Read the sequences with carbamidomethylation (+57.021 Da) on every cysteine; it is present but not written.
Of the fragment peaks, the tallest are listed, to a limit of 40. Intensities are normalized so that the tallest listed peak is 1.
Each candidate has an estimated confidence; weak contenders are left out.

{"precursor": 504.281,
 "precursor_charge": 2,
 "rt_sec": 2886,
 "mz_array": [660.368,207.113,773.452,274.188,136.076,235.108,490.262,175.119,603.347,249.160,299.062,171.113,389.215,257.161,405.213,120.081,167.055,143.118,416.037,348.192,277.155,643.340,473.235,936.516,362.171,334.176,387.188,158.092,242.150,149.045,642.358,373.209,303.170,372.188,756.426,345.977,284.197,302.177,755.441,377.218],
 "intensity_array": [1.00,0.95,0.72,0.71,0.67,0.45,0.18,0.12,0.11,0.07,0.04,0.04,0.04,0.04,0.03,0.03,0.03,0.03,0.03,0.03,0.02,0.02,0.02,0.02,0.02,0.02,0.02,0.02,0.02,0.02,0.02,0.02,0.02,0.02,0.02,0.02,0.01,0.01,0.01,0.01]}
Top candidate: AYLGITDVR
Probability: 99%
Mods: none
Theoretical neutral mass: 1006.5447 Da
Bonds covered: 8 of 8
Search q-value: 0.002
Protein: Mannose-binding protein C (Mbl2, P41317)
Measured neutral mass: 1006.547 Da
Cleavage: one end was not made by the enzyme
Order taken from the database: none
Identified fragments: 136.08 -> imm. Y, 143.12 -> internal LG-CO, 158.09 -> y(1)-NH3, 171.11 -> internal LG, 175.12 -> y(1), 207.11 -> a(2), 235.11 -> b(2), 249.16 -> internal YL-CO, 257.16 -> y(2)-NH3, 274.19 -> y(2), 277.16 -> internal YL, 284.20 -> internal LGI, 302.18 -> y(5)²⁺, 334.18 -> internal YLG, 348.19 -> b(3), 372.19 -> y(3)-NH3, 377.22 -> a(4), 387.19 -> internal GITD, 389.22 -> y(3), 405.21 -> b(4), 473.24 -> y(4)-NH3, 490.26 -> y(4), 603.35 -> y(5), 642.36 -> y(6)-H2O, 643.34 -> y(6)-NH3, 660.37 -> y(6), 755.44 -> y(7)-H2O, 756.43 -> y(7)-NH3, 773.45 -> y(7), 936.52 -> y(8)

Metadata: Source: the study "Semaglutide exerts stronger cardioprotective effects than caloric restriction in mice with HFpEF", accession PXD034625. Sampled organism(s): Mus musculus. Proteins from plasma digested with trypsin, peptides fractionated offline (Dionex Ultimate 3000), separated by Easy-nLC 1200 and measured on Orbitrap Exploris 480 or Q Exactive HF; DDA library runs, DIA for samples. Sample conditions: material: blood plasma. Digestion protease: trypsin. Method used for fragmentation: HCD.